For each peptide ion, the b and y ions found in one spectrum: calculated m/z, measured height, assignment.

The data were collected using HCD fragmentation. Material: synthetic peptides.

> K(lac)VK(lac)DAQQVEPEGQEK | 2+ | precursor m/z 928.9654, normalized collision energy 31
147.1128 (Intensität 5.12) = y1
276.1554 (Intensität 3.54) = y2
300.1918 (Intensität 30.44) = b2
404.2140 (Intensität 7.43) = y3
461.2354 (Intensität 19.32) = y4
500.3079 (Intensität 32.81) = b3
590.2780 (Intensität 7.90) = y5
615.3348 (Intensität 12.26) = b4
621.8017 (Intensität 1.16) = y11++
686.3719 (Intensität 7.56) = b5
687.3308 (Intensität 100.00) = y6
698.8514 (Intensität 1.55) = b11++
779.3732 (Intensität 2.09) = y13++
814.4305 (Intensität 3.03) = b6
816.3734 (Intensität 38.50) = y7
915.4418 (Intensität 26.90) = y8
942.4891 (Intensität 6.35) = b7
1041.5575 (Intensität 3.14) = b8
1043.5004 (Intensität 12.59) = y9
1170.6001 (Intensität 2.12) = b9
1171.5590 (Intensität 11.09) = y10
1242.5961 (Intensität 8.12) = y11
1357.6230 (Intensität 18.98) = y12
1557.7391 (Intensität 14.84) = y13
1656.8075 (Intensität 0.89) = y14

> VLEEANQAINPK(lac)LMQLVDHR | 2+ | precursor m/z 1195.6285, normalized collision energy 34
175.1190 (Intensität 26.59) = y1
213.1598 (Intensität 14.11) = b2
312.1779 (Intensität 100.00) = y2
342.2024 (Intensität 5.31) = b3
427.2048 (Intensität 5.62) = y3
471.2449 (Intensität 4.07) = b4
526.2732 (Intensität 4.20) = y4
542.2820 (Intensität 3.20) = b5
639.3573 (Intensität 5.68) = y5
654.8583 (Intensität 2.07) = y10++
656.3250 (Intensität 5.20) = b6
767.4158 (Intensität 3.99) = y6
784.3835 (Intensität 5.61) = b7
855.4207 (Intensität 3.78) = b8
898.4564 (Intensität 13.44) = y7
1011.5404 (Intensität 9.33) = y8
1211.6565 (Intensität 3.78) = y9
1308.7092 (Intensität 49.93) = y10
1422.7522 (Intensität 32.96) = y11
1535.8363 (Intensität 13.40) = y12
1606.8734 (Intensität 10.98) = y13
1734.9320 (Intensität 2.15) = y14
1848.9749 (Intensität 3.24) = y15

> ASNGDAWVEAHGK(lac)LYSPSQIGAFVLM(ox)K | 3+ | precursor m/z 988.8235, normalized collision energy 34
147.1128 (Intensität 26.98) = y1
159.0764 (Intensität 25.93) = b2
294.1482 (Intensität 75.39) = y2
330.1408 (Intensität 12.41) = b4
407.2323 (Intensität 66.36) = y3
445.1678 (Intensität 25.44) = b5
506.3007 (Intensität 40.43) = y4
516.2049 (Intensität 14.71) = b6
603.8312 (Intensität 25.12) = y11++
647.3472 (Intensität 12.21) = y12++
653.3691 (Intensität 35.21) = y5
702.2842 (Intensität 10.87) = b7
724.4062 (Intensität 15.69) = y6
781.4277 (Intensität 100.00) = y7
801.3526 (Intensität 12.99) = b8
879.9077 (Intensität 8.23) = b16++
894.5117 (Intensität 50.24) = y8
982.5192 (Intensität 13.42) = y17++
1022.5703 (Intensität 12.29) = y9
1109.6023 (Intensität 20.41) = y10
1132.0931 (Intensität 14.40) = y20++
1138.4912 (Intensität 13.38) = b11
1195.5127 (Intensität 9.23) = b12
1206.6552 (Intensität 82.47) = y11
1225.1328 (Intensität 12.24) = y21++
1260.6514 (Intensität 12.62) = y22++
1279.6191 (Intensität 10.74) = b24++
1293.6871 (Intensität 56.88) = y12
1395.6288 (Intensität 34.64) = b13
1456.7505 (Intensität 28.69) = y13
1508.7129 (Intensität 26.12) = b14
1671.7761 (Intensität 19.36) = b15
1758.8082 (Intensität 14.44) = b16

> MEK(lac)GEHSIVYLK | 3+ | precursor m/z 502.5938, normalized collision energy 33
147.1128 (Intensität 100.00) = y1
260.1969 (Intensität 65.48) = y2
261.0904 (Intensität 27.22) = b2
392.6683 (Intensität 8.75) = b6++
423.2602 (Intensität 46.85) = y3
430.2554 (Intensität 23.94) = y7++
436.1844 (Intensität 14.87) = b7++
461.2065 (Intensität 12.36) = b3
492.7264 (Intensität 6.58) = b8++
494.7767 (Intensität 2.52) = y8++
522.3286 (Intensität 31.57) = y4
523.2875 (Intensität 23.10) = y9++
542.2606 (Intensität 1.91) = b9++
623.3455 (Intensität 56.59) = y10++
635.4127 (Intensität 16.53) = y5
647.2705 (Intensität 3.45) = b5
687.8668 (Intensität 23.67) = y11++
722.4447 (Intensität 42.33) = y6
784.3294 (Intensität 6.12) = b6
859.5036 (Intensität 20.32) = y7
871.3615 (Intensität 9.71) = b7
984.4455 (Intensität 12.90) = b8
988.5462 (Intensität 4.59) = y8
1045.5676 (Intensität 28.25) = y9
1083.5139 (Intensität 21.78) = b9
1246.5773 (Intensität 5.33) = b10

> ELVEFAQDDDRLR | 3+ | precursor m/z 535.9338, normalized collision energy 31
175.1190 (Intensität 15.26) = y1
222.6557 (Intensität 5.49) = y3++
243.1339 (Intensität 27.00) = b2
280.1692 (Intensität 10.82) = y4++
288.2030 (Intensität 4.37) = y2
337.6826 (Intensität 14.40) = y5++
342.2024 (Intensität 2.17) = b3
395.1961 (Intensität 7.60) = y6++
444.3041 (Intensität 12.18) = y3
459.2254 (Intensität 12.85) = y7++
471.2449 (Intensität 1.76) = b4
494.7440 (Intensität 59.67) = y8++
559.3311 (Intensität 5.23) = y4
568.2782 (Intensität 95.12) = y9++
632.7994 (Intensität 100.00) = y10++
674.3580 (Intensität 3.37) = y5
682.3337 (Intensität 72.85) = y11++
689.3505 (Intensität 0.40) = b6
738.8757 (Intensität 3.87) = y12++
789.3849 (Intensität 1.16) = y6
917.4435 (Intensität 0.73) = y7
932.4360 (Intensität 0.13) = b8
988.4807 (Intensität 0.80) = y8
1135.5491 (Intensität 0.06) = y9
1264.5917 (Intensität 0.08) = y10

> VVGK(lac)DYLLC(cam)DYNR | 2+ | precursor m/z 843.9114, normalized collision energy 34
175.1190 (Intensität 100.00) = y1
199.1441 (Intensität 24.89) = b2
256.1656 (Intensität 12.13) = b3
289.1619 (Intensität 17.19) = y2
420.6871 (Intensität 8.73) = y6++
452.2252 (Intensität 52.15) = y3
567.2521 (Intensität 20.83) = y4
571.3086 (Intensität 11.50) = b5
1488.6787 (Intensität 15.50) = y11